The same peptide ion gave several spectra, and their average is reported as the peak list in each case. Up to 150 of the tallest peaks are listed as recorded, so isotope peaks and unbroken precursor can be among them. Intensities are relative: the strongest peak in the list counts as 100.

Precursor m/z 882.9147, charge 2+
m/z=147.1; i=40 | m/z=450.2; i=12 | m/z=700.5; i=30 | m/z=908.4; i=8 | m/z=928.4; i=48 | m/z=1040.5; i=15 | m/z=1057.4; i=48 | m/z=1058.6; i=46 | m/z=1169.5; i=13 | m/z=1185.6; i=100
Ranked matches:
  DYSTLQEAHAC(cam)TAGLK	90%
Modifications: carbamidomethylation on C11
Elemental formula: C74H117N21O27S
Intensity explained: 84%
Peak labels:
y1	147.1
b4-NH3	450.2
y13²⁺	700.5
b8	908.4
y9	928.4
y10-NH3	1040.5
y10	1057.4
y11	1185.6

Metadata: Derived from Zea mays. Precursor fragmentation: HCD. Fragment masses are of low resolution, good to about 0.5 m/z.